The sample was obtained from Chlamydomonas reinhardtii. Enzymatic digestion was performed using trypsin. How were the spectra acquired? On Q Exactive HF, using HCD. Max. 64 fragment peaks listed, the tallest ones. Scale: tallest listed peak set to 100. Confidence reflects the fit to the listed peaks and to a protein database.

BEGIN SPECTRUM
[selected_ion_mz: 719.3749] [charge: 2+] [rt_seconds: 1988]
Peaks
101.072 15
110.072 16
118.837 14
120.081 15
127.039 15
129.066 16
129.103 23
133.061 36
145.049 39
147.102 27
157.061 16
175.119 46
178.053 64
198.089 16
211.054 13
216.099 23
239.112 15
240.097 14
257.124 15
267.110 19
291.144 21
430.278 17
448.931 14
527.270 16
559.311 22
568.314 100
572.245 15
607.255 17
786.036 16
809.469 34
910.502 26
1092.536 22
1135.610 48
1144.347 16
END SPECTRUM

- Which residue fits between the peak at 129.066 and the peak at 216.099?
  The spacing comes out at 87.033. That corresponds to serine (S), residue mass 87.032.

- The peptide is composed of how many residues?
  Peptide length = 15 residues.

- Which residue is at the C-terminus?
  Arginine, R.

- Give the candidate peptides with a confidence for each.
  #1 AGSSPGATHLEAALR	high, 99%

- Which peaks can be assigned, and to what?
  a2 at 101.07; Imm-H at 110.07; b2 at 129.07; y1 at 175.12; b3-H2O at 198.09; b3 at 216.10; internal TH at 239.11; y4 at 430.28; y5 at 559.31; y11 2+ at 568.31; y7 at 809.47; y8 at 910.50; y11 at 1135.61

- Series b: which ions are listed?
  b2 and b3.

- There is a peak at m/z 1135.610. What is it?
  The annotation at m/z 1135.610 is y11, which stands for the last 11 residues (PGATHLEAALR), charge 1+.

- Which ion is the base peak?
  m/z: 568.314 | Ion: y11 2+ | Description: the last 11 residues (PGATHLEAALR), charge 2+

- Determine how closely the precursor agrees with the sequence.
  The calculated m/z is 719.3759, so the error is -1.4 ppm.